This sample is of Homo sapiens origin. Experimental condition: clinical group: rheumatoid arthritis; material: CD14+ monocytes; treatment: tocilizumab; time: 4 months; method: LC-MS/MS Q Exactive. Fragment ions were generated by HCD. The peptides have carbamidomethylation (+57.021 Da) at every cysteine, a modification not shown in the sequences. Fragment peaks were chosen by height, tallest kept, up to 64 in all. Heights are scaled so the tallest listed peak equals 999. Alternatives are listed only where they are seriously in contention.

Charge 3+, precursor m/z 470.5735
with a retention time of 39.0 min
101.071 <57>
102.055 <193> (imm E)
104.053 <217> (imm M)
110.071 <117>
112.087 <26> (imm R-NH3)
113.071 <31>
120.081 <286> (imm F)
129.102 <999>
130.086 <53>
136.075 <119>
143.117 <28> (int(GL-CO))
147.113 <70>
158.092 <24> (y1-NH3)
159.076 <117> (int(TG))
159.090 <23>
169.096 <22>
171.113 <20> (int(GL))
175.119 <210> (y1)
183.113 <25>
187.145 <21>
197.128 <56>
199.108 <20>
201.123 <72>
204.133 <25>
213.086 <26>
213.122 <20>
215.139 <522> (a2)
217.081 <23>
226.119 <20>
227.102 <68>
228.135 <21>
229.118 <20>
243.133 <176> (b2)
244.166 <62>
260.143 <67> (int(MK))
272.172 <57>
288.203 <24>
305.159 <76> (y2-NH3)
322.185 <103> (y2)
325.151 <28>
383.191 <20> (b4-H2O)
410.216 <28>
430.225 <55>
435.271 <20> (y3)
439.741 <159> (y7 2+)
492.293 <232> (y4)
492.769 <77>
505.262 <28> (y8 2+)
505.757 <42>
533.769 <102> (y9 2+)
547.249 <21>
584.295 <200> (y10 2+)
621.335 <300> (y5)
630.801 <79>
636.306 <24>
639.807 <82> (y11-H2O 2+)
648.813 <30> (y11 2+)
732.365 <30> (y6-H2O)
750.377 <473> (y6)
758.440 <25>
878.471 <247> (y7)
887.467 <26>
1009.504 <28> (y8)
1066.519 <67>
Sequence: LETGMKEEGLFR
Probability correct: 0.99
Modifications: none
Elemental formula: C61H100N16O20S
Bond coverage: 11 of 11
Taxon: Homo sapiens
Order taken from the database: none